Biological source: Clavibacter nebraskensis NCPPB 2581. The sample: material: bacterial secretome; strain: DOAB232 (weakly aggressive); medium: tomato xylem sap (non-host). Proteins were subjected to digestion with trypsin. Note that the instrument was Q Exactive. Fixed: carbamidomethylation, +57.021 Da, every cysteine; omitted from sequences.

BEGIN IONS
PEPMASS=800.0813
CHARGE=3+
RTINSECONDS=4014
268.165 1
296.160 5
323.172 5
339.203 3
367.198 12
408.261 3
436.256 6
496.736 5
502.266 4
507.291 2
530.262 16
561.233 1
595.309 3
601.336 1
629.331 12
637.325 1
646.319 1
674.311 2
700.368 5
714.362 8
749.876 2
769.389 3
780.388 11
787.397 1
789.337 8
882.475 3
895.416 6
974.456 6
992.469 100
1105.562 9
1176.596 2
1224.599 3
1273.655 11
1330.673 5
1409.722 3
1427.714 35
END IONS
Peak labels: y(5) = 595.309 | y(7) = 780.388 | y(8) = 895.416 | y(9) = 992.469 | y(9)++ = 496.736 | y(10) = 1105.562 | y(11) = 1176.596 | y(12) = 1273.655 | y(12)++ = 637.325 | y(13) = 1330.673 | y(14) = 1427.714 | y(14)++ = 714.362 | y(15)++ = 749.876 | b(3) = 296.160 | b(4) = 367.198 | b(5) = 530.262 | b(6) = 629.331 | b(7) = 700.368 | b(8) = 787.397 | y(9)-H2O = 974.456 | y(14)-H2O = 1409.722 | b(8)-H2O = 769.389 | b(9)-H2O = 882.475 | a(3) = 268.165 | a(4) = 339.203 | a(5) = 502.266 | a(6) = 601.336 | int. APGP = 323.172 | int. PGPAI = 436.256 | int. PDGQY = 561.233 | int. PDGQYL = 674.311
Candidate: (-17.03)-QLAAYVASLAPGPAIPDGQYLDGK (0.99)
Elemental formula: C110H168N26O34
Share of listed intensity explained: 94%
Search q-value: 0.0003
Species: Clavibacter nebraskensis
Neutral mass: 2397.222 Da